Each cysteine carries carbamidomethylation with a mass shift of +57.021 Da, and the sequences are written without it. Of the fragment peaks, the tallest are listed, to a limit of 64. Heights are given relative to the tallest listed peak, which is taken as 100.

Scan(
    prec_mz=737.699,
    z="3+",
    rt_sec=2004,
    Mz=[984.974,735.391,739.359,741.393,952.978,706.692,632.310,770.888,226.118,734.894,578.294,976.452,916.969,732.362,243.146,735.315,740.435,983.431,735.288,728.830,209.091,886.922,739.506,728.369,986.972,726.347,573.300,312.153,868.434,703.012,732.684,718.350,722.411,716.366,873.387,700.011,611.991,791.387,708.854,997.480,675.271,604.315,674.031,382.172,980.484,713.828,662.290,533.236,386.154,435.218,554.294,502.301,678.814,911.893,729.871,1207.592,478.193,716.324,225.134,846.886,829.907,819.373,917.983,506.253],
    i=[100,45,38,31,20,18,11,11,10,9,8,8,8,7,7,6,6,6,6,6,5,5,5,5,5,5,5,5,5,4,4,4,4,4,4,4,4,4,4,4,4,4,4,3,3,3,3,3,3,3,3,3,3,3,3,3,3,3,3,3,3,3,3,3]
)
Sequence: NKPVDLSDM(+15.99)VVEHVQQNSR 90%
Formula: C91H151N29O33S | Theoretical neutral mass: 2210.0750 Da | Matched intensity: 36% | Backbone bonds with an ion: 7 of 18 | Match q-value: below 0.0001 | Neutral mass: 2210.075 Da | Order not shown by the fragments: N1-K2, P3-V4, L6-D8, M9-V11, H13-V14, Q15-R19
Assigned peaks:
b2-H2O	225.134
b2-NH3	226.118
b2	243.146
internal PVD	312.153
b8++	435.218
b5	554.294
y5	632.310
precursor-CH4SO+++	716.366
y7	868.434
y15++	886.922
y17-CH4SO++	952.978
y17-NH3++	976.452
y17++	984.974
y8	997.480

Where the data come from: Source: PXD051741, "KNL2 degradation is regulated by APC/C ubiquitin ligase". The sample was prepared from Arabidopsis thaliana. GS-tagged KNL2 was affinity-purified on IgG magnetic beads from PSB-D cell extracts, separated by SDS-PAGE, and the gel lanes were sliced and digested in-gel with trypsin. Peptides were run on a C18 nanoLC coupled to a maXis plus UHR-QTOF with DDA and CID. Sample details: extract: IgG bead affinity purification, in-gel tryptic digest. Digested with trypsin. Acquired on maXis.